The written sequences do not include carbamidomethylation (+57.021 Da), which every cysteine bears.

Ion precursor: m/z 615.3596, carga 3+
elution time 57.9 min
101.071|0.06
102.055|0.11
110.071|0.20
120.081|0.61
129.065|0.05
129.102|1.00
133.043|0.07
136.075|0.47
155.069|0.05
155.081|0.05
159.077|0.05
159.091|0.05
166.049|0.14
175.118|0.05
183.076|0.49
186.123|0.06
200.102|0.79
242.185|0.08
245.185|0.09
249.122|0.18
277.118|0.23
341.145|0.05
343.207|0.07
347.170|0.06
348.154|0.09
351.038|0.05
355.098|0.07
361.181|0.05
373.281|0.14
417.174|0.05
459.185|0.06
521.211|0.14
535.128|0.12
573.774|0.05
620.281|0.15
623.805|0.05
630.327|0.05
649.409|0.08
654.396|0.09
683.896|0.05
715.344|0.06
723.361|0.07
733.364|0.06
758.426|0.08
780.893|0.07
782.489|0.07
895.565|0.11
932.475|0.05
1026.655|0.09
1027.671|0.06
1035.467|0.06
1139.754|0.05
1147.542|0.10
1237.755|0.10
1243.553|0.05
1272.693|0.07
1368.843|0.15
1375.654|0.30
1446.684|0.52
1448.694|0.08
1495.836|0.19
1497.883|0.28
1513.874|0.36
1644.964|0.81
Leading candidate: AQFEASALGKQLNLKLL - 99%
PTMs: none
Calculated monoisotopic mass: 1843.0567 Da
Matched intensity: 39%
Protein match: Apolipoprotein A-I (APOA1, P15497)
Residues: 54-70
Species: Bos taurus
Fragment ions: {"245.19": "y2+", "373.28": "y3+", "1026.66": "y9+", "1139.75": "y10+", "649.41": "y12++", "1368.84": "y13+", "1497.88": "y14+", "1644.96": "y15+", "200.10": "b2+", "347.17": "b3+", "183.08": "b2-NH3+", "459.19": "b4-NH3+", "348.15": "FEA internal", "101.07": "Q immonium", "102.06": "E immonium", "120.08": "F immonium"}

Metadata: Species listed for the study: Homo sapiens and Mus musculus. Prep note: protease digestion skipped. The instrument in this experiment was Q Exactive.